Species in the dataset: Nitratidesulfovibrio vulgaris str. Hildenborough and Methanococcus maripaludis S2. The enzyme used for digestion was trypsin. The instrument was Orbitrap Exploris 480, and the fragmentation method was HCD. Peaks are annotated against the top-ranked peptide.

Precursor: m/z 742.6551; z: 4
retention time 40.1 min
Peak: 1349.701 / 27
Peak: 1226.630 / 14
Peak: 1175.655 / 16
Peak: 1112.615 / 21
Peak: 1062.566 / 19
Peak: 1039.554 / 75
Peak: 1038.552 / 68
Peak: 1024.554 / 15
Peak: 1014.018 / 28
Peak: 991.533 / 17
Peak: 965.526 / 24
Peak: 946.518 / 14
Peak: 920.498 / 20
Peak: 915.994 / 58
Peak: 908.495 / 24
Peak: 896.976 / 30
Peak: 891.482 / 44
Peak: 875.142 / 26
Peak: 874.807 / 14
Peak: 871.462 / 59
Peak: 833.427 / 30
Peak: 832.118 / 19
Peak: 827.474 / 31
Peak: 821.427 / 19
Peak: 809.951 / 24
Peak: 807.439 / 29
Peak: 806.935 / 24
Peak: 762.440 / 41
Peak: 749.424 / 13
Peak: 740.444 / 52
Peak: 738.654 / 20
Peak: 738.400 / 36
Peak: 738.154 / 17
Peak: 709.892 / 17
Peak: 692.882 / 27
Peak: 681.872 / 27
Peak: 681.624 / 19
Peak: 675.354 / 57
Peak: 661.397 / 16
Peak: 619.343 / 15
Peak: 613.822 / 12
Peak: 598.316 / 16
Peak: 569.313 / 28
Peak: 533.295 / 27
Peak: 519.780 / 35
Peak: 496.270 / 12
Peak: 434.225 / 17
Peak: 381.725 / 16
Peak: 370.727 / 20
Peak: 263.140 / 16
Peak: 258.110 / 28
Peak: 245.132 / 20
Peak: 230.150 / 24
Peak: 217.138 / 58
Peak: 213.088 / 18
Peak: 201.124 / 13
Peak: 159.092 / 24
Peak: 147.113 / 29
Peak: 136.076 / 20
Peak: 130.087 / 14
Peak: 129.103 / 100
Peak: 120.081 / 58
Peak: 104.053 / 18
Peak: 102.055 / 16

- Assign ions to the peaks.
  147.113 y1+ | 434.225 y4+ | 533.295 y5+ | 661.397 y6+ | 762.440 y7+ | 381.725 y7++ | 891.482 y8+ | 1038.552 y9+ | 519.780 y9++ | 569.313 y10++ | 1349.701 y12+ | 675.354 y12++ | 896.976 y16++ | 598.316 y16+++ | 1024.554 y19++ | 832.118 y23+++ | 874.807 y24+++ | 908.495 y25+++ | 681.624 y25++++ | 245.132 b2+ | 821.427 b7+ | 920.498 b8+ | 991.533 b9+ | 496.270 b9++ | 1062.566 b10+ | 1175.655 b11+ | 709.892 b13++ | 809.951 b15++ | 915.994 b17++ | 965.526 b18++ | 129.103 y1-H2O+ | 130.087 y1-NH3+ | 217.138 a2+ | 738.154 p-H2O++++ | 738.400 p-NH3++++ | 201.124 SL internal | 213.088 PD internal | 230.150 TK internal | 102.055 immonium E | 104.053 immonium M | 120.081 immonium F | 681.872 y25++++ isotope | 738.654 p-NH3++++ isotope | 875.142 y24+++ isotope | 1039.554 y9+ isotope

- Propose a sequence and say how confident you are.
  MLTKAEFVAALKDSLPDVFETKVSAEK
Estimated confidence: 0.99